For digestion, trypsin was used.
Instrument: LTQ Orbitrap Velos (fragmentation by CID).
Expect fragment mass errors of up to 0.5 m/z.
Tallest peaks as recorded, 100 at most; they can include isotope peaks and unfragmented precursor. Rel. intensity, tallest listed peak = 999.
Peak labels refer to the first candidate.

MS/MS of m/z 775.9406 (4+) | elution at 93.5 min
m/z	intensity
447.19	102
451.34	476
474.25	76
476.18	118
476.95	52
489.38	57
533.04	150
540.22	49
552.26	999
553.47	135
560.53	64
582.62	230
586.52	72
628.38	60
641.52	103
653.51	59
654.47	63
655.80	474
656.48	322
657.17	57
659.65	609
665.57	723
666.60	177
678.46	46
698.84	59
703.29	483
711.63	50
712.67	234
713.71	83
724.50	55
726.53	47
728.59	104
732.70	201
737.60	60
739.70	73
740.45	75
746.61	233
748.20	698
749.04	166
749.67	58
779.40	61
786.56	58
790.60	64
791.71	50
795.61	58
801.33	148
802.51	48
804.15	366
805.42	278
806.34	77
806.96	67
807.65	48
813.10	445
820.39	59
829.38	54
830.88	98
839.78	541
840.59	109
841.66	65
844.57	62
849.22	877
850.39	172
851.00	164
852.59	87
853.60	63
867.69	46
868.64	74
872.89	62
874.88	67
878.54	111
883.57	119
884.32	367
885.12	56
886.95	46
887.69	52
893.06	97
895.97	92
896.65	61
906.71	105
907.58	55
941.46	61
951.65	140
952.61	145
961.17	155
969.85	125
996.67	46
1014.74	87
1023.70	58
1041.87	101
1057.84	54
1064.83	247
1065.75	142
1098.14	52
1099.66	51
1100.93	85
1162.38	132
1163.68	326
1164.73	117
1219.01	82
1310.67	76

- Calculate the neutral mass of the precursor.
  From (m/z − 1.00728) × 4 we get 3099.733 Da.

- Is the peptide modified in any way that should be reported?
  Yes: an iTRAQ 8-plex tag on the N-terminus, oxidation on M9 and an iTRAQ 8-plex tag on K23.

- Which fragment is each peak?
  451.34 (y1), 552.26 (y2), 665.57 (y3), 906.71 (y5), 659.65 (y9^2), 703.29 (y10^2), 746.61 (y11^2), 804.15 (y12^2), 839.78 (y13^2), 895.97 (y14^2), 969.85 (y15^2), 489.38 (b2), 560.53 (b3), 852.59 (b5), 951.65 (b6), 1064.83 (b7), 1163.68 (b8), 1310.67 (b9), 748.20 (b11^2), 805.42 (b12^2), 849.22 (b13^2), 1041.87 (b17^2), 1162.38 (b19^2), 1219.01 (b20^2), 883.57 (b14-H2O^2), 666.60 (y3 isotope), 907.58 (y5 isotope), 1065.75 (b7 isotope), 1164.73 (b8 isotope)

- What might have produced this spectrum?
  [iTRAQ8plex]-LAAYEVLVM[Oxidation]LADSSPSNLQIITK[iTRAQ8plex] [near certain, 99%]

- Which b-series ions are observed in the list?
  b2, b3, b5, b6, b7, b8, b9, b11, b12, b13, b17, b19 and b20.